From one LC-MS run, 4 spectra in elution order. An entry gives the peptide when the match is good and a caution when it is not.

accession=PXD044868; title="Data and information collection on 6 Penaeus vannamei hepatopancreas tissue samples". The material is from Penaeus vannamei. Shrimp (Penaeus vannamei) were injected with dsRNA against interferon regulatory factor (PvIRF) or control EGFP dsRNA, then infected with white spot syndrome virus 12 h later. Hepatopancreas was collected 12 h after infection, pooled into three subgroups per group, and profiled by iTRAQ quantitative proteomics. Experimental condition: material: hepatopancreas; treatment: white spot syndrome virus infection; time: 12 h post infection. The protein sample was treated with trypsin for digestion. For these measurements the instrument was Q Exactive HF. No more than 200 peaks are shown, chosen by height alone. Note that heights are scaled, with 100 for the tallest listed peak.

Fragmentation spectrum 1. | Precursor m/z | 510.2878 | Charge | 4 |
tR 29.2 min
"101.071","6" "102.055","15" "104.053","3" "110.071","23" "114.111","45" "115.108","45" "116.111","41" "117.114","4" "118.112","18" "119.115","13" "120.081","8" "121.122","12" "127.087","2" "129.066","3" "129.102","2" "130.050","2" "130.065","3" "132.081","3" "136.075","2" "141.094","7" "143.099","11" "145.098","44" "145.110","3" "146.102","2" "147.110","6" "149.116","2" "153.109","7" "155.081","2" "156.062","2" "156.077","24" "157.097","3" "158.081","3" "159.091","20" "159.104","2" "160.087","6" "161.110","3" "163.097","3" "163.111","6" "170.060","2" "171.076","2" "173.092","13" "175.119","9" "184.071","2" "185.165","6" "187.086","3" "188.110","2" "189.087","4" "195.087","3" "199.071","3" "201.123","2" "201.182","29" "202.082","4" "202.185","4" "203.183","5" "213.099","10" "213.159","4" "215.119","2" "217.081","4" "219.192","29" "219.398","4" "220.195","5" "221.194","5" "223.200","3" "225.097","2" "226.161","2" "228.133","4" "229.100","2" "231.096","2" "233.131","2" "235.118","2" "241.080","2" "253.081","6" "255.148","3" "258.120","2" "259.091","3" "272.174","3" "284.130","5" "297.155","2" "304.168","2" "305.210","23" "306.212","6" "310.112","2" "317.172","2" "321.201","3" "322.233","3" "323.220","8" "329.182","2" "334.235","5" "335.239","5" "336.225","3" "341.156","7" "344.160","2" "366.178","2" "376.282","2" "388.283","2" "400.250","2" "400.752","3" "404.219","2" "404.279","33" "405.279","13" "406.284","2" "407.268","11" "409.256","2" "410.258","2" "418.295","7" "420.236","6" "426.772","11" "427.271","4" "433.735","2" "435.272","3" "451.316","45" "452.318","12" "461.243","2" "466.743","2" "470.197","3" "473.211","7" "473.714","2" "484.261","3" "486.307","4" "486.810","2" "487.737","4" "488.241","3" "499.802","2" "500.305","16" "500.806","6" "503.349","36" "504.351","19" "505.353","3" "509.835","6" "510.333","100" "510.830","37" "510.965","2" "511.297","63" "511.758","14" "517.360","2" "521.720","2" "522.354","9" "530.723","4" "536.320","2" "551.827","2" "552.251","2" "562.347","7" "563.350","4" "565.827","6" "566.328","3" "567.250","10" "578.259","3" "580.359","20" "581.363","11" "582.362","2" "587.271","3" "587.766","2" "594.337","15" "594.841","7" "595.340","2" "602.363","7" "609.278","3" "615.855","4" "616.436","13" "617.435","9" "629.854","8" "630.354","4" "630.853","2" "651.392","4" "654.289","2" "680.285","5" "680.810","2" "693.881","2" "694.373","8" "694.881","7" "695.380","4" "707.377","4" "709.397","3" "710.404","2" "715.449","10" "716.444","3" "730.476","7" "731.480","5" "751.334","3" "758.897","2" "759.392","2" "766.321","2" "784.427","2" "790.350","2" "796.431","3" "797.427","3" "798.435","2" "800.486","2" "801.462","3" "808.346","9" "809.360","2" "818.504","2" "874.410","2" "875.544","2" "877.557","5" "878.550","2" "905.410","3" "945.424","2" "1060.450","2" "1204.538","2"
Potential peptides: {"[+304.2054]-DK[+304.2054]FMGAEEAK[+304.2054]": "98%"}
Theoretical neutral mass: 2037.1333 Da; Observed mass: 2037.122 Da
Fragment assignments: immonium E 102.06; immonium M 104.05; reporter 114.11; reporter 115.11; reporter 116.11; reporter 117.11; reporter 118.11; reporter 119.12; reporter 121.12; y1^2 226.16; whole tag 305.21; whole tag 13C 306.21; b1 420.24; b2^2 426.77; b2^2 13C 427.27; y1 451.32; y1 13C 452.32; b3^2 500.31; b3^2 13C 500.81; y2 522.35; b4^2 565.83; b4^2 13C 566.33; b5^2 594.34; b5^2 13C 594.84; b5^2 13C2 595.34; b6^2 629.85; b6^2 13C 630.35; b6^2 13C2 630.85; y3 651.39; b7^2 694.37; b8^2 758.90; b8^2 13C 759.39

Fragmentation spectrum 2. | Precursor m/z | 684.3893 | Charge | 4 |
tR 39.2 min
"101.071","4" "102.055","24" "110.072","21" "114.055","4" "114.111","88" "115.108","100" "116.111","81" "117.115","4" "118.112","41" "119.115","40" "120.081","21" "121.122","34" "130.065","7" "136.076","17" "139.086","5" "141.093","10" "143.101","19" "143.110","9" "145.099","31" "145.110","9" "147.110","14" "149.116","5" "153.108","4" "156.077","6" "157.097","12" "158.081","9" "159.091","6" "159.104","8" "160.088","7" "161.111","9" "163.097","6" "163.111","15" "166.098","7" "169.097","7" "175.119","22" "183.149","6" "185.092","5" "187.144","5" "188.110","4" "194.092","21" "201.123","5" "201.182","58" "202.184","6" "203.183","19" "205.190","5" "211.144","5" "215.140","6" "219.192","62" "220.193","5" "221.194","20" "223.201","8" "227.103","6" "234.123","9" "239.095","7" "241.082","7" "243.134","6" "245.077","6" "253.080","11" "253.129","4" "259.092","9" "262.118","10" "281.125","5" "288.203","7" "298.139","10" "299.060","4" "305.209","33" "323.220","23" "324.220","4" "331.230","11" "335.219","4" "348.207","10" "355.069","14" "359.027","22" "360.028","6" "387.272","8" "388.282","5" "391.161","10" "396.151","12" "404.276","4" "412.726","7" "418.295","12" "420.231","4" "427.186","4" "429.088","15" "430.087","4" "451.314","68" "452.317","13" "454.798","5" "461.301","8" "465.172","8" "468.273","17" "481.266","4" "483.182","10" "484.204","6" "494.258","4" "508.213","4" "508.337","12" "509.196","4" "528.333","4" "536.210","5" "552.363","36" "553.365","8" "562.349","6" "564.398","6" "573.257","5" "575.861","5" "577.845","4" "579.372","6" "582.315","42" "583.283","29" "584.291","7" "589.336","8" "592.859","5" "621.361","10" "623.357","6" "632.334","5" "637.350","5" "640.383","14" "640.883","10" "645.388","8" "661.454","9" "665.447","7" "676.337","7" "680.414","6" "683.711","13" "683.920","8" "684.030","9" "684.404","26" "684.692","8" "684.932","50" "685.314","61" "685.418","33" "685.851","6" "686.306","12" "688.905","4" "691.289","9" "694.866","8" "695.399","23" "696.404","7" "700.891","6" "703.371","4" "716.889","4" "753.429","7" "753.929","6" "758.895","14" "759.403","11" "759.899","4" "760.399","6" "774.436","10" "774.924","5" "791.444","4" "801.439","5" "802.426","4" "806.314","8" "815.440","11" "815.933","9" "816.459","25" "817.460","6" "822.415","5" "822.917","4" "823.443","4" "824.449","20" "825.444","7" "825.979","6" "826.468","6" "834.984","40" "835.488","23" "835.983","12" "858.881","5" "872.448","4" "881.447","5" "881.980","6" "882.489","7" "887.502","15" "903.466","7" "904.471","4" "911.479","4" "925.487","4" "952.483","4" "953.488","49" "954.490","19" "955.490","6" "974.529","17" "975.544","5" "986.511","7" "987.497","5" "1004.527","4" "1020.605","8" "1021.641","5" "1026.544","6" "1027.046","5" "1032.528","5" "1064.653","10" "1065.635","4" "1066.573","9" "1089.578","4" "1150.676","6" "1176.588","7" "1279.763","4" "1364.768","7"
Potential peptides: {"[+304.2054]-YNIEEIPK[+304.2054]DEETLTK[+304.2054]": "98%"}
Theoretical neutral mass: 2733.5205 Da; Observed mass: 2733.528 Da
Fragment assignments: immonium E 102.06; reporter 114.11; reporter 115.11; reporter 116.11; reporter 117.12; reporter 118.11; reporter 119.12; reporter 121.12; immonium Y 136.08; whole tag 305.21; y1 451.31; y1 13C 452.32; b1 468.27; y2 552.36; y2 13C 553.37; b2 582.32; PK[+304.2054]D internal 645.39; y3 665.45; b3 695.40; b3 13C 696.40; b4 824.45; y9-H2O^2 825.98; y9-NH3^2 826.47; y9^2 834.98; y9^2 13C 835.49; y9^2 13C2 835.98; PK[+304.2054]DEE internal 903.47; PK[+304.2054]DEE internal 13C 904.47; b10-H2O^2 911.48; a5 925.49; b5 953.49; b5 13C 954.49; b5 13C2 955.49; b12-H2O^2 1026.54; b12-H2O^2 13C 1027.05; b6 1066.57

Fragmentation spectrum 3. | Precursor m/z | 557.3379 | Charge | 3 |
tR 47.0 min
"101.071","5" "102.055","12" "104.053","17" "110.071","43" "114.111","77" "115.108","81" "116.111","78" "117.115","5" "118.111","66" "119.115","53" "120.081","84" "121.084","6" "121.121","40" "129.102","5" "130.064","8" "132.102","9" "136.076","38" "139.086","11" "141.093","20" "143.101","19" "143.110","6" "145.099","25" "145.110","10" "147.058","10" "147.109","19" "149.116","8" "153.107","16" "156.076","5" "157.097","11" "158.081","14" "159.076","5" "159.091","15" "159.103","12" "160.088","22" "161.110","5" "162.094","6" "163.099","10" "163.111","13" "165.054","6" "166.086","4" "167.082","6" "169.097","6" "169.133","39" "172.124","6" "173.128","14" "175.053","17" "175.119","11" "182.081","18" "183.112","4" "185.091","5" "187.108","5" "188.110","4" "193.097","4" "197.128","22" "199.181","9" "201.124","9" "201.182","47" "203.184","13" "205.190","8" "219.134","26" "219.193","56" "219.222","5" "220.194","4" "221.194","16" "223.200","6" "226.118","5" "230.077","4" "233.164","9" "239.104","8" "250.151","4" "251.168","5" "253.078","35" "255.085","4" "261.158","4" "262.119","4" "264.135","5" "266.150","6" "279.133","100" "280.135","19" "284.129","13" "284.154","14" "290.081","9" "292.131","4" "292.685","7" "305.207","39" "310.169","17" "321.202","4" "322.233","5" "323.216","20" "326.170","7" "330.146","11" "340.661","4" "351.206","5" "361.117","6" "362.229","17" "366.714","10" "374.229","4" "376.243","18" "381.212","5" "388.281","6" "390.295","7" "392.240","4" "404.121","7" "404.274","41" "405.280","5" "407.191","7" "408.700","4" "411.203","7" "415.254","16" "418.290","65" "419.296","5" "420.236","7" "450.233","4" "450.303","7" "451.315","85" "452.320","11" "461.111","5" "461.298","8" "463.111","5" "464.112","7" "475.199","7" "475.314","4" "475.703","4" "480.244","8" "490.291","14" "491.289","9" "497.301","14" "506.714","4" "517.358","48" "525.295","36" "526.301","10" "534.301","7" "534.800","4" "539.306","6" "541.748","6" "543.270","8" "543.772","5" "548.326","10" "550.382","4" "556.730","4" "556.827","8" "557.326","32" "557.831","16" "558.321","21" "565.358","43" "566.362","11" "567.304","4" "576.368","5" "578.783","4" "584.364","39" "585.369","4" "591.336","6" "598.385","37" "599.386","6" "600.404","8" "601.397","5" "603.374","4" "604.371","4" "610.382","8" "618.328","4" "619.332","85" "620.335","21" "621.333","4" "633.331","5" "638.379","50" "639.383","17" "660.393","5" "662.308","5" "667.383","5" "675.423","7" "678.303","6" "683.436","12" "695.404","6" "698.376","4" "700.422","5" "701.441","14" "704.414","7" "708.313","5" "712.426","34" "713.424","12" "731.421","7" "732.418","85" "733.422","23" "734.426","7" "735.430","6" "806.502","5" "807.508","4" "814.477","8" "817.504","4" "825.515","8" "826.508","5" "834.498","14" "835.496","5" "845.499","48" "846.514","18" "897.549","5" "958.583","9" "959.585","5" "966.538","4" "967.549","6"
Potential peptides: {"[+304.2054]-ANELLLFNK[+304.2054]": "98%"}
Theoretical neutral mass: 1669.0024 Da; Observed mass: 1668.992 Da
Fragment assignments: immonium E 102.06; reporter 114.11; reporter 115.11; reporter 116.11; reporter 117.12; reporter 118.11; reporter 119.12; reporter 121.12; b1 376.24; y1 451.32; y1 13C 452.32; b2 490.29; y2-NH3 548.33; y2 565.36; y2 13C 566.36; a3 591.34; b3 619.33; b3 13C 620.34; b3 13C2 621.33; y3-NH3 695.40; y3 712.43; y3 13C 713.42; b4 732.42; b4 13C 733.42; b4 13C2 734.43; b4 13C3 735.43; a5 817.50; y4 825.52; b5 845.50; b6 958.58; b6 13C 959.59

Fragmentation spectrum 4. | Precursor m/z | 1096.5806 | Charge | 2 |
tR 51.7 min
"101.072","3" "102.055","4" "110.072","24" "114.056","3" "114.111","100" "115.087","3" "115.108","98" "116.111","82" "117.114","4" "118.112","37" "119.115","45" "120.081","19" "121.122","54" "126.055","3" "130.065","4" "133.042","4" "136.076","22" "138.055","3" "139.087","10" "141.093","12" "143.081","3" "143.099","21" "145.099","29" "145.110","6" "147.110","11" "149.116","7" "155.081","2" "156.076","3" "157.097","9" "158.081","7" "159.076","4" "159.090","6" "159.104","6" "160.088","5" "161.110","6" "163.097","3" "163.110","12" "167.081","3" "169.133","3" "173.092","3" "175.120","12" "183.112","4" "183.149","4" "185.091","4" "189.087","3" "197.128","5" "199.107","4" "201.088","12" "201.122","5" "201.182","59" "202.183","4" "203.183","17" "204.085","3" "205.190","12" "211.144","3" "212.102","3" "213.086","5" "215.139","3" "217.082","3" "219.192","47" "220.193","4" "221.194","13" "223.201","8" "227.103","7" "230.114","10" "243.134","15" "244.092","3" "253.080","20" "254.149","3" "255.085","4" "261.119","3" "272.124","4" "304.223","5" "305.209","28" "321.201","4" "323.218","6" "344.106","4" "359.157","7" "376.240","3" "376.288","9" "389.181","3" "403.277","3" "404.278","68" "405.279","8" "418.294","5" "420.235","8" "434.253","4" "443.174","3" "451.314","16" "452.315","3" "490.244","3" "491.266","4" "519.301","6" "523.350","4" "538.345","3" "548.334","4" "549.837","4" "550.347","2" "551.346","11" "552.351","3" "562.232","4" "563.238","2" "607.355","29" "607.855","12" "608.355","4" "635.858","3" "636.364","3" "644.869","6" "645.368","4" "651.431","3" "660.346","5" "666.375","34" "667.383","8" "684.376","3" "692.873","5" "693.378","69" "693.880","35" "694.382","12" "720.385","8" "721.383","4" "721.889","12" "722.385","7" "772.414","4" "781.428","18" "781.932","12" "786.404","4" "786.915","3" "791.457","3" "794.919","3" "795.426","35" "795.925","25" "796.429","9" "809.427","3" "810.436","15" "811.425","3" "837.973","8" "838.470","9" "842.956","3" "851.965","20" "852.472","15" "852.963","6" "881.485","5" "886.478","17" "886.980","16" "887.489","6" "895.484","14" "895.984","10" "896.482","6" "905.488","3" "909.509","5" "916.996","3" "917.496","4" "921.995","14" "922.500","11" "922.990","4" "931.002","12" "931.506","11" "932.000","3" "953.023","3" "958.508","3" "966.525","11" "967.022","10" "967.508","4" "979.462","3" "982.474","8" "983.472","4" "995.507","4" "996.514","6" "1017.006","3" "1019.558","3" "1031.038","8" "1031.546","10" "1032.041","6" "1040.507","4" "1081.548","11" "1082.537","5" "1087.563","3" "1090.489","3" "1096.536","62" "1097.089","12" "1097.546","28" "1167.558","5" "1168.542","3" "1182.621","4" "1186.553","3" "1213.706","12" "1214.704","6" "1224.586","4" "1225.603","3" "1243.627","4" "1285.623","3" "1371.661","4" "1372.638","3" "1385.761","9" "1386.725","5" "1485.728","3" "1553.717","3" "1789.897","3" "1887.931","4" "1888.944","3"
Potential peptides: unassigned
Observed mass: 2191.147 Da